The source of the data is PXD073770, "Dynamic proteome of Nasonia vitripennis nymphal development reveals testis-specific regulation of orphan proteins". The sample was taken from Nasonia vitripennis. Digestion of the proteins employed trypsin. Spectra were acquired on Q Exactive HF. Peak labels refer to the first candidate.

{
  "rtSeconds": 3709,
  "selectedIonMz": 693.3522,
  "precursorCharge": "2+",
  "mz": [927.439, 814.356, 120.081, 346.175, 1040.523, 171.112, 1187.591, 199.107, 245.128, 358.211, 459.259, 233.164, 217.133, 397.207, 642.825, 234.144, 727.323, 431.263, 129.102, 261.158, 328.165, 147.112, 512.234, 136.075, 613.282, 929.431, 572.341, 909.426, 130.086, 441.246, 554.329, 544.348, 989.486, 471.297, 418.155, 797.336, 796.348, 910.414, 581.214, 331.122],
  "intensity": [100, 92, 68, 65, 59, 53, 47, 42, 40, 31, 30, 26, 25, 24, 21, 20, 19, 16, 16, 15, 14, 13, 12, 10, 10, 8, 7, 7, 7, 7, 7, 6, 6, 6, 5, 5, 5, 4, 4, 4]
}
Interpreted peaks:
927.439 y8
814.356 y7
120.081 immonium F
346.175 b3
1040.523 y9
171.112 a2
1187.591 y10
199.107 b2
245.128 PF internal
358.211 PFL internal
459.259 b4
233.164 FL-CO internal
217.133 PF-CO internal
397.207 y3
642.825 y11^2
234.144 y2
727.323 y6
431.263 a4
129.102 y1-H2O
261.158 FL internal
328.165 b3-H2O
147.112 y1
512.234 y4
136.075 immonium Y
613.282 y5
572.341 b5
909.426 y8-H2O
130.086 y1-NH3
441.246 b4-H2O
554.329 b5-H2O
544.348 a5
989.486 b9
471.297 PFLL internal
418.155 SNTD internal
797.336 y7-NH3
796.348 y7-H2O
910.414 y8-NH3
331.122 NTD internal
Sequence: TPFLLSNTDYSK (prob. 0.99)
Mass error: +1.7 ppm; Bonds covered: 11 of 11; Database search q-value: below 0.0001; Species: Nasonia vitripennis; Neutral mass: 1384.690 Da